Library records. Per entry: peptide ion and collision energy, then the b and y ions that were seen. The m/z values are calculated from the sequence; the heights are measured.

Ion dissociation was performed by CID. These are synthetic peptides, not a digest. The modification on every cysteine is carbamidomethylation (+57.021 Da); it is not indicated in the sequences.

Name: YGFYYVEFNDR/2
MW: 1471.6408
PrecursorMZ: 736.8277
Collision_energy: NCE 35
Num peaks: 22
221.092 3 b_2
290.146 3 y_2
340.654 2 y_5 2+
368.160 27 b_3
404.189 14 y_3
531.224 22 b_4
551.257 46 y_4
553.251 2 y_8 2+
626.785 13 y_9 2+
655.296 1 y_10 2+
680.300 100 y_5
694.287 37 b_5
779.368 85 y_6
793.356 45 b_6
922.398 19 b_7
942.432 100 y_7
1069.467 9 b_8
1105.495 52 y_8
1183.510 4 b_9
1252.563 5 y_9
1298.536 5 b_10
1309.585 5 y_10

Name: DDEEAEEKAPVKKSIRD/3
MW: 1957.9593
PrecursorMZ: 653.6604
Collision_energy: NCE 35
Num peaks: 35
231.061 8 b_2
309.682 2 y_5 2+
360.104 7 b_3
373.730 7 y_6 2+
403.230 2 y_3
423.264 2 y_7 2+
471.790 22 y_8 2+
473.685 3 b_8 2+
489.146 6 b_4
490.262 22 y_4
507.309 21 y_9 2+
509.204 1 b_9 2+
557.730 1 b_10 2+
560.183 6 b_5
571.356 91 y_10 2+
607.265 1 b_11 2+
618.357 27 y_5
635.878 23 y_11 2+
671.312 2 b_12 2+
689.226 5 b_6
700.399 40 y_12 2+
735.917 100 y_13 2+
746.452 12 y_6
800.439 51 y_14 2+
818.269 5 b_7
835.418 2 b_15 2+
845.520 5 y_7
864.960 16 y_15 2+
913.468 2 b_16 2+
922.473 1 y_16 2+
942.573 13 y_8
946.364 2 b_8
1013.610 6 y_9
1017.401 8 b_9
1213.522 5 b_11

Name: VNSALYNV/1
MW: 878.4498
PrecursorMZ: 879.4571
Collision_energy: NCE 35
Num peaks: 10
301.151 1 b_3
372.188 2 b_4
395.193 11 y_3
485.272 36 b_5
508.277 20 y_4
579.314 14 y_5
648.335 98 b_6
666.346 19 y_6
762.378 100 b_7
780.389 16 y_7

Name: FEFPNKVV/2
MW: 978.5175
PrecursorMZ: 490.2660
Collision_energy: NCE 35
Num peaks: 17
217.155 6 y_2
277.118 73 b_2
278.676 2 y_5 2+
345.250 2 y_3
352.211 15 y_6 2+
382.192 5 b_6 2+
416.732 5 y_7 2+
424.187 52 b_3
431.727 56 b_7 2+
459.293 7 y_4
521.239 2 b_4
556.345 65 y_5
635.282 3 b_5
703.414 100 y_6
763.377 23 b_6
832.456 3 y_7
862.446 70 b_7

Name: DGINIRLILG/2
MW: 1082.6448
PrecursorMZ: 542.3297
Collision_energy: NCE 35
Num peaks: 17
189.123 12 y_2
286.140 3 b_3
302.207 1 y_3
391.730 2 b_7 2+
400.183 4 b_4
415.292 1 y_4
448.272 27 b_8 2+
456.305 3 y_8 2+
484.816 6 y_9 2+
504.814 100 b_9 2+
513.267 6 b_5
571.393 7 y_5
669.368 3 b_6
684.477 4 y_6
782.452 6 b_7
798.520 13 y_7
895.536 59 b_8

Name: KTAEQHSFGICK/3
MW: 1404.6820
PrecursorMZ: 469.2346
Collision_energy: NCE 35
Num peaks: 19
147.113 2 y_1
307.143 8 y_2
348.177 15 b_6 2+
356.178 2 y_6 2+
391.693 17 b_7 2+
424.708 9 y_7 2+
430.230 9 b_4
477.249 15 y_4
488.737 9 y_8 2+
550.280 8 b_10 2+
553.258 6 y_9 2+
558.288 4 b_5
588.777 25 y_10 2+
624.317 26 y_5
630.296 34 b_11 2+
639.301 100 y_11 2+
695.347 4 b_6
711.349 30 y_6
848.408 4 y_7